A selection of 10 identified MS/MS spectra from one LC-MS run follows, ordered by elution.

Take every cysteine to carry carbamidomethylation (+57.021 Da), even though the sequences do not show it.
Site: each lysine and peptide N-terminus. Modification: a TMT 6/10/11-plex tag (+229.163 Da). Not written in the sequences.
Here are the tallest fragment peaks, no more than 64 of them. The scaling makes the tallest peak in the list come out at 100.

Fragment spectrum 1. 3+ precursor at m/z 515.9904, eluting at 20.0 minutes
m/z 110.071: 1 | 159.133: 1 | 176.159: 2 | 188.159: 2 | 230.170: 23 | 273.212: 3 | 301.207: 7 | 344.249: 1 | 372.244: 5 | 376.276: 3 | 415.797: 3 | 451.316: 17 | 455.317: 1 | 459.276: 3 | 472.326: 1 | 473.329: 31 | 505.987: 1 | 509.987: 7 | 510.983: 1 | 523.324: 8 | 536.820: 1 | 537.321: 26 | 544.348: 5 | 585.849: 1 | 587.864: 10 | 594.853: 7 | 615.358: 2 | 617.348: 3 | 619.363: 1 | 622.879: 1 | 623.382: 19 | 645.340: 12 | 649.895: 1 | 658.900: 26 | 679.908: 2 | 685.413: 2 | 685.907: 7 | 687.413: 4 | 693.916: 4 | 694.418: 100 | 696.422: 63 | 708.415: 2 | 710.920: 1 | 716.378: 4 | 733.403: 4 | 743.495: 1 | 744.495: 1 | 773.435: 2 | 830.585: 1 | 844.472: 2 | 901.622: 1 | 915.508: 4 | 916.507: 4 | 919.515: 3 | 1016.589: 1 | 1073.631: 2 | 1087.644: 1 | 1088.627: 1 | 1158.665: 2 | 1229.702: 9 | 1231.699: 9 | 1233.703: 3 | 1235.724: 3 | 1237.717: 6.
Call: AASGEAKPK
Certainty: 99%
Elemental formula: C60[13C]12H123N14[15N]3O19; Calculated mass: 1544.9495 Da; Cleavages seen: 7 of 8; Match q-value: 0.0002
Ion assignments:
376.28	y1
473.33	y2
830.59	y3
415.80	y3 2+
901.62	y4
451.32	y4 2+
544.35	y6 2+
587.86	y7 2+
623.38	y8 2+
301.21	b1
372.24	b2
459.28	b3
645.34	b5
716.38	b6
1073.63	b7
537.32	b7 2+
585.85	b8 2+
455.32	y2-H2O
273.21	a1
344.25	a2
617.35	a5
509.99	prec-H2O 3+
230.17	intact tag

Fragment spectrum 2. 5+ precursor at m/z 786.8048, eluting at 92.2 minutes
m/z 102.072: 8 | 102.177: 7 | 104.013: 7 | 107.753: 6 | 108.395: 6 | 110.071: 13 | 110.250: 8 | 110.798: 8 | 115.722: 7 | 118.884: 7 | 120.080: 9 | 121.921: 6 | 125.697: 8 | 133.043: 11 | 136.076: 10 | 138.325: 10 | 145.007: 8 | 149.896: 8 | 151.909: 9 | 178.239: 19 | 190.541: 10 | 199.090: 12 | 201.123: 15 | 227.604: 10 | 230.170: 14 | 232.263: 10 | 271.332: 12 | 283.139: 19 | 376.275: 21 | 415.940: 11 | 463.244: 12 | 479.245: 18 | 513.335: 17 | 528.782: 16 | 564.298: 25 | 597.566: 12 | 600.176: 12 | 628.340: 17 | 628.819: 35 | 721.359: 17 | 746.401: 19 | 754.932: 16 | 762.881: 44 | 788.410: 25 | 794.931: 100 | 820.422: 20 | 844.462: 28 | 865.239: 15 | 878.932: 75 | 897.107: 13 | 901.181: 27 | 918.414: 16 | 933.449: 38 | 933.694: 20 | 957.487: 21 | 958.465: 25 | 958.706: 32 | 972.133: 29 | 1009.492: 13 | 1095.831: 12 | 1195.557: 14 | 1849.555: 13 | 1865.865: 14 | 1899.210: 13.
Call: IESSSSHVAEGQTVDLNCVVPGQAHAQVTWHK
Certainty: 90%
Elemental formula: C164[13C]8H271N47[15N]2O54S; Calculated mass: 3928.9896 Da; Cleavages seen: 12 of 31; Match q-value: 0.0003
Ion assignments:
376.28	y1
513.34	y2
746.40	y11 2+
794.93	y12 2+
844.46	y13 2+
820.42	b6
957.49	b7
479.25	b7 2+
528.78	b8 2+
564.30	b9 2+
628.82	b10 2+
721.36	b12 2+
878.93	b15 2+
762.88	b13-H2O 2+
201.12	int(TV)
283.14	int(PGQ)
110.07	imm. H
133.04	imm. C(cam)
230.17	intact tag

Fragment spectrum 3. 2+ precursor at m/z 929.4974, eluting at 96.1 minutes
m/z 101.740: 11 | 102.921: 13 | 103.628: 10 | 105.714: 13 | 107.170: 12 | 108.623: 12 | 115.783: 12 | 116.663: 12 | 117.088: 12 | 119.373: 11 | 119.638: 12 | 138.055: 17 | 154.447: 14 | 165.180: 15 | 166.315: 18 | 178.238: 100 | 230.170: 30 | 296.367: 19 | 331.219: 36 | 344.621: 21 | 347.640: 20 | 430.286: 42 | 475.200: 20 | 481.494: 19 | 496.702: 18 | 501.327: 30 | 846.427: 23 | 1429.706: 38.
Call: TVAACNLPIVTGPCR
Certainty: 90%
Elemental formula: C76[13C]4H137N22[15N]O23S2; Calculated mass: 1856.9804 Da; Cleavages seen: 4 of 14; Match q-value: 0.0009
Ion assignments:
331.22	b1
430.29	b2
501.33	b3
846.43	b6
230.17	intact tag

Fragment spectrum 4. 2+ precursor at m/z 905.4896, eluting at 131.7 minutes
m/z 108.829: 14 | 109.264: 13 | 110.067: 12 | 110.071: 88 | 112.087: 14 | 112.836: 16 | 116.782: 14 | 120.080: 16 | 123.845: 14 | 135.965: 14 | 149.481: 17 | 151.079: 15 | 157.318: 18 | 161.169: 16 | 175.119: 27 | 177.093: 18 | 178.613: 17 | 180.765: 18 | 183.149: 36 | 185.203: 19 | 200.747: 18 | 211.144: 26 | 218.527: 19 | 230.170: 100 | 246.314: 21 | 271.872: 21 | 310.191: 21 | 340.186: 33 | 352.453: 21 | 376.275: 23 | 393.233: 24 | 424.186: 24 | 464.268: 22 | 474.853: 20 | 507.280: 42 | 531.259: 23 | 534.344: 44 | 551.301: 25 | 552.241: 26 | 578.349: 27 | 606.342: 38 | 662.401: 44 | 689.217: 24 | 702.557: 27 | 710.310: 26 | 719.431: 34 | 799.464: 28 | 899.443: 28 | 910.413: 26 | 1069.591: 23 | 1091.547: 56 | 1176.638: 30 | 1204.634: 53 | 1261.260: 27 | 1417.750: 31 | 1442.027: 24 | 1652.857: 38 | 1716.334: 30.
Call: YNVLGAETVISQMR
Certainty: 90%
Elemental formula: C76[13C]4H133N20[15N]O24S; Calculated mass: 1808.9658 Da; Cleavages seen: 6 of 13; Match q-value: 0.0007
Ion assignments:
175.12	y1
1091.55	y10
1204.63	y11
1417.75	y13
393.23	b1
507.28	b2
606.34	b3
719.43	b4
1176.64	b9
578.35	a3
112.09	imm. R-NH3
230.17	intact tag

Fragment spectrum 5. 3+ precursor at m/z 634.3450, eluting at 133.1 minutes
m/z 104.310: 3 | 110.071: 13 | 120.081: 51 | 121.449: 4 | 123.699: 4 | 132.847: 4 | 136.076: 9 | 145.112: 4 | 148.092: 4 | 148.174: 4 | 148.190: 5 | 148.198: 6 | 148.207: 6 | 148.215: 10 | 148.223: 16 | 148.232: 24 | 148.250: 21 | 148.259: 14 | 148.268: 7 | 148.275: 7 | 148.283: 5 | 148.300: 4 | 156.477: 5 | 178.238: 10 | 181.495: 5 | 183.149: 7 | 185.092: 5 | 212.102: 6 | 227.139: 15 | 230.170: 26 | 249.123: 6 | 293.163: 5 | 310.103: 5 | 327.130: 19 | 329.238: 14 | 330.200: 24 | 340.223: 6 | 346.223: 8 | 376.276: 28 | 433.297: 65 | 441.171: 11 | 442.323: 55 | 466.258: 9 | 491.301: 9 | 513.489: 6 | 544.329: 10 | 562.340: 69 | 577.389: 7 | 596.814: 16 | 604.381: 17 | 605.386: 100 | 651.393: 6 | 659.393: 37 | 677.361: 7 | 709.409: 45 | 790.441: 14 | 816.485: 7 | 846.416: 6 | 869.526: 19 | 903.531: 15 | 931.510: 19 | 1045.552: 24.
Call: VLYPNDNFFEGK
Certainty: 99%
Elemental formula: C84[13C]8H135N17[15N]2O24; Calculated mass: 1900.0136 Da; Cleavages seen: 10 of 11; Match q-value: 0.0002
Ion assignments:
376.28	y1
433.30	y2
562.34	y3
709.41	y4
329.24	b1
442.32	b2
605.39	b3
816.49	b5
931.51	b6
1045.55	b7
544.33	y3-H2O
577.39	a3
212.10	int(PN)
327.13	int(PND)
441.17	int(PNDN)
120.08	imm. F
136.08	imm. Y
230.17	intact tag

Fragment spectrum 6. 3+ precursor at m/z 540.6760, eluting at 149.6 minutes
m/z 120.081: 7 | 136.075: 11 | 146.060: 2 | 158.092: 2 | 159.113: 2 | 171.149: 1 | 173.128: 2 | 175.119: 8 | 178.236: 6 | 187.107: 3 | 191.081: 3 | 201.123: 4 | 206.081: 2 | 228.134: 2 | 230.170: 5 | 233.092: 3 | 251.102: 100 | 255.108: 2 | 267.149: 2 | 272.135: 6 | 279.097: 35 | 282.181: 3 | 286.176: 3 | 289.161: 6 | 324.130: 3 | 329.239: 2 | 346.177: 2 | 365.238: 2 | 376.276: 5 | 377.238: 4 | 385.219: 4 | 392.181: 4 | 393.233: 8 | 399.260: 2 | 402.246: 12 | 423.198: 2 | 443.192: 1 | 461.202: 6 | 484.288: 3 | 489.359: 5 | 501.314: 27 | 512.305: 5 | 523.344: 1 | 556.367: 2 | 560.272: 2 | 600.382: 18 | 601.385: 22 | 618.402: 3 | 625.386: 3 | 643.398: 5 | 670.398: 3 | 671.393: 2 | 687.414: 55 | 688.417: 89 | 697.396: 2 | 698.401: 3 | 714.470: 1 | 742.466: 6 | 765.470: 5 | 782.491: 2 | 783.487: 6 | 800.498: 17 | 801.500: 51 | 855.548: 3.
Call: VLNSVLFELK
Certainty: 90%
Elemental formula: C71[13C]8H132N14[15N]2O19; Calculated mass: 1619.0064 Da; Cleavages seen: 8 of 9; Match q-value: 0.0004
Ion assignments:
376.28	y1
489.36	y2
618.40	y3
765.47	y4
329.24	b1
556.37	b3
643.40	b4
742.47	b5
855.55	b6
625.39	b4-H2O
714.47	a5
120.08	imm. F
230.17	intact tag

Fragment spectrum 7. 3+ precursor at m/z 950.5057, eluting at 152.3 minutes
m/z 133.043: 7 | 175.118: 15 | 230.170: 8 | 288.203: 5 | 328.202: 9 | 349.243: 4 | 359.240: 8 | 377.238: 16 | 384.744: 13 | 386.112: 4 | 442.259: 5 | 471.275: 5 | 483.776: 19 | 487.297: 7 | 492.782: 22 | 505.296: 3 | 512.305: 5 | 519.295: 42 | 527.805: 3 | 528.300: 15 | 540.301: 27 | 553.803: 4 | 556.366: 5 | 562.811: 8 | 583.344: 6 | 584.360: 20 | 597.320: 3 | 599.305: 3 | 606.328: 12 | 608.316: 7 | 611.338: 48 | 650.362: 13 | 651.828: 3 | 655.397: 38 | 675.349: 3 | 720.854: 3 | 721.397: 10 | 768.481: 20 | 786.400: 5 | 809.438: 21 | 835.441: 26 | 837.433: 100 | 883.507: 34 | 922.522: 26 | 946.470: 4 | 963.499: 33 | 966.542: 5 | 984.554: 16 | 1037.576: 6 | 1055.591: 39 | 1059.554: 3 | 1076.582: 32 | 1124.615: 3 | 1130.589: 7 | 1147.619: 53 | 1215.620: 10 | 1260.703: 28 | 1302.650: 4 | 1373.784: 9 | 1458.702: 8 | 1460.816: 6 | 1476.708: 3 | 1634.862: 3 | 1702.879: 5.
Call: GPSIALDTACSSSLLALQNAYQAIR
Certainty: 99%
Elemental formula: C120[13C]4H206N33[15N]O40S; Calculated mass: 2848.4956 Da; Cleavages seen: 22 of 24; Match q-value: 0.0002
Ion assignments:
175.12	y1
288.20	y2
359.24	y3
487.30	y4
650.36	y5
721.40	y6
835.44	y7
963.50	y8
1076.58	y9
1147.62	y10
1260.70	y11
1373.78	y12
1460.82	y13
471.28	b3
584.36	b4
655.40	b5
768.48	b6
883.51	b7
984.55	b8
1055.59	b9
1215.62	b10
1302.65	b11
1476.71	b13
1702.88	b15
946.47	y8-NH3
1059.55	y9-NH3
1130.59	y10-NH3
809.44	y15-NH3 2+
966.54	b8-H2O
1037.58	b9-H2O
1458.70	b13-H2O
556.37	a4
597.32	int(PSIALD)
133.04	imm. C(cam)
230.17	intact tag

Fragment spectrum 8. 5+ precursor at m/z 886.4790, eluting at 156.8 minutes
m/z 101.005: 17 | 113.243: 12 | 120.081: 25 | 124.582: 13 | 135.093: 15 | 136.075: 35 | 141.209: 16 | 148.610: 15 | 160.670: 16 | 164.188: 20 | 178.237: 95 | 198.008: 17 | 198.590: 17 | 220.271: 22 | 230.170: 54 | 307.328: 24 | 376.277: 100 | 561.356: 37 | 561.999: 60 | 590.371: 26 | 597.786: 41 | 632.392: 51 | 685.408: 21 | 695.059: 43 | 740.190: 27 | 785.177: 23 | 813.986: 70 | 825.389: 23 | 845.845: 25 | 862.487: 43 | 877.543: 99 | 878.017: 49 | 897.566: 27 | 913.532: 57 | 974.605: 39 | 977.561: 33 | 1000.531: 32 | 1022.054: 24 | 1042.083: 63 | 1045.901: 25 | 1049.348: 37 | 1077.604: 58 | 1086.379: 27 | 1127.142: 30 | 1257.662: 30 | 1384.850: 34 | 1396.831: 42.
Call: SLQDLKQQVQGAAQEAVTAAGSSAQQVVDQATEAGQK
Certainty: 90%
Elemental formula: C178[13C]12H318N51[15N]3O66; Calculated mass: 4427.3501 Da; Cleavages seen: 11 of 36; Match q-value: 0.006
Ion assignments:
376.28	y1
561.36	y3
632.39	y4
862.49	y6
813.99	b10 2+
878.02	b12 2+
913.53	b13 2+
977.56	b14 2+
1042.08	b15 2+
1077.60	b16 2+
1127.14	b17 2+
1257.66	y10-H2O
230.17	intact tag

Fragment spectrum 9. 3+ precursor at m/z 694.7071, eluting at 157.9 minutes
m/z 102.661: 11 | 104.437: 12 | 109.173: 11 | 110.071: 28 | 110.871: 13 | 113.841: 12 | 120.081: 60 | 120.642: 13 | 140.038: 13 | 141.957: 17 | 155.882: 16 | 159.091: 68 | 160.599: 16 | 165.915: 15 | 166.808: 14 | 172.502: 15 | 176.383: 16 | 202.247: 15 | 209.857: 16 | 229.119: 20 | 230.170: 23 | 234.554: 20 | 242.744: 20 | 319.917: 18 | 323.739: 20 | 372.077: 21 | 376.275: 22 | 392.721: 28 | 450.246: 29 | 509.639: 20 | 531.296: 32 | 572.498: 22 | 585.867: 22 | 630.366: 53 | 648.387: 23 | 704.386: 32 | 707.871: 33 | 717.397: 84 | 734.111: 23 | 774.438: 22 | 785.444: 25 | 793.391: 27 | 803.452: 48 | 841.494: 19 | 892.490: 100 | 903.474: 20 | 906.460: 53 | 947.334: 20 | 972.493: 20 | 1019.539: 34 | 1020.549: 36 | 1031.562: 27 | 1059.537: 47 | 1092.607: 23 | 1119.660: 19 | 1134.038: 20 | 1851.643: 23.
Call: ATEVSWSSLSELLFQR
Certainty: 90%
Elemental formula: C91[13C]4H149N22[15N]O29; Calculated mass: 2081.0996 Da; Cleavages seen: 7 of 15; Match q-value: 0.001
Ion assignments:
450.25	y3
892.49	y7
1092.61	y9
531.30	b3
630.37	b4
717.40	b5
903.47	b6
972.49	b7-H2O
1059.54	b8-H2O
120.08	imm. F
159.09	imm. W
230.17	intact tag

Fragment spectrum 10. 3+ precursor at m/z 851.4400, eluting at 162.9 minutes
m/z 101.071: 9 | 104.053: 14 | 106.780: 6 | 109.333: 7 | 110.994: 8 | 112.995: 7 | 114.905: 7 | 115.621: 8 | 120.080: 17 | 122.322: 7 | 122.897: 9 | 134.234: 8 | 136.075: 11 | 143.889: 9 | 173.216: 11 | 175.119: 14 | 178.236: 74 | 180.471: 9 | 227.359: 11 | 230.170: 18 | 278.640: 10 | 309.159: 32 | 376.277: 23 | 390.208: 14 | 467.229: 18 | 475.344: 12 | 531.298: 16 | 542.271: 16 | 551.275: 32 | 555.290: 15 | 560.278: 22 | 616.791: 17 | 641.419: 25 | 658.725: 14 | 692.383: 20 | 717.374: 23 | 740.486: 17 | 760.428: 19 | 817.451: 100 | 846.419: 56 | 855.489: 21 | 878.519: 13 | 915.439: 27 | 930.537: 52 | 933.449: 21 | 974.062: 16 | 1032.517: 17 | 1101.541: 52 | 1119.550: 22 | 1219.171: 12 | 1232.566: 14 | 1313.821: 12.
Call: EATWESVSMMLQLGGTVIGSAR
Certainty: 99%
Elemental formula: C107[13C]4H183N28[15N]O35S2; Calculated mass: 2551.2977 Da; Cleavages seen: 11 of 21; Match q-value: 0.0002
Ion assignments:
175.12	y1
390.21	y4
760.43	y8
817.45	y9
930.54	y10
531.30	b3
717.37	b4
846.42	b5
933.45	b6
1032.52	b7
1119.55	b8
915.44	b6-H2O
1101.54	b8-H2O
101.07	imm. Q
104.05	imm. M
230.17	intact tag

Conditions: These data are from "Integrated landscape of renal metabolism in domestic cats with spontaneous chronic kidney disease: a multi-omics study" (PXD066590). The sample material stems from Felis catus. Recorded for this sample: material: kidney medulla. Proteins were subjected to digestion with trypsin. Spectra were acquired on Orbitrap Fusion Lumos.